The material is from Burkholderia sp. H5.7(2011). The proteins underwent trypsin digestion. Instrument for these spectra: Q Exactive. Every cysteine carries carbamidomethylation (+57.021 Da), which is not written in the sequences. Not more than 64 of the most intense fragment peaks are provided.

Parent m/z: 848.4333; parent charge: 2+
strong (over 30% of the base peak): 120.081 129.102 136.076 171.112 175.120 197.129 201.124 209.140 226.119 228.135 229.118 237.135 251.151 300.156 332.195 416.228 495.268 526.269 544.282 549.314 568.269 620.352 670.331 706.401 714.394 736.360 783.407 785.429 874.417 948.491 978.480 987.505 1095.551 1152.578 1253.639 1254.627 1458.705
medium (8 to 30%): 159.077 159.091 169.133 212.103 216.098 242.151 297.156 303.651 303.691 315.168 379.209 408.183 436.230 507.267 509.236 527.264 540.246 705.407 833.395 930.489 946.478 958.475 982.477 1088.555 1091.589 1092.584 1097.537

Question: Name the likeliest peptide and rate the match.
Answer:
1) LGGSQTGFYAGIQHLF | very strong, 99%

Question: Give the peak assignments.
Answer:
m/z 120.081: immonium F
m/z 136.076: immonium Y
m/z 171.112: b_2
m/z 228.135: b_3
m/z 242.151: int. AGI
m/z 297.156: b_4-H2O
m/z 315.168: b_4
m/z 379.209: int. IQH
m/z 416.228: y_3
m/z 436.230: int. GIQH
m/z 526.269: b_6-H2O
m/z 527.264: y_4-NH3
m/z 544.282: b_6
m/z 714.394: y_6
m/z 785.429: y_7
m/z 948.491: y_8
m/z 982.477: b_10
m/z 1095.551: y_9
m/z 1152.578: b_12
m/z 1253.639: y_11

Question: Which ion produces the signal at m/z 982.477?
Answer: That peak, m/z 982.477, is b_10: the first 10 residues (LGGSQTGFYA), charge 1+.

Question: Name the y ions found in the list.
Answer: y3, y6, y7, y8, y9 and y11.

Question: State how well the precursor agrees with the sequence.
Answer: Calculated m/z: 848.4281; error: +6.1 ppm.

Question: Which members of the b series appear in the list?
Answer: b2, b3, b4, b6, b10 and b12.